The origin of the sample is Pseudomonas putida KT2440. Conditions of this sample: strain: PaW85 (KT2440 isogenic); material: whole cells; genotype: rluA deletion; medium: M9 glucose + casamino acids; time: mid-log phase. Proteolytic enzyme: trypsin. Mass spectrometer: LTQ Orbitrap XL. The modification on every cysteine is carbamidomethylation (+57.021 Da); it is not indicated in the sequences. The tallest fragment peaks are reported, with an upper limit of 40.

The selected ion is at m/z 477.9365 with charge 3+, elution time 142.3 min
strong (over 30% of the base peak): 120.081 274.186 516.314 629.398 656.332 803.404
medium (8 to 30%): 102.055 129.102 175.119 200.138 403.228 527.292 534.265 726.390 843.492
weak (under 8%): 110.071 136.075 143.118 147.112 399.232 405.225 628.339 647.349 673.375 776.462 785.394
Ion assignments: {"175.12": "y1 +R", "274.19": "y2 +V", "403.23": "y3 +E", "516.31": "y4 +I", "629.40": "y5 +I", "776.46": "y6 +F", "399.23": "b3 +RLE", "527.29": "b4 +Q", "656.33": "b5 +E", "803.40": "b6 +F", "785.39": "b6-H2O", "628.34": "a5", "102.06": "imm E", "120.08": "imm F"}
Candidate: RLEQEFIIEVR (secure)
Modifications: none | Formula: C64H106N18O19 | Matched intensity: 81% | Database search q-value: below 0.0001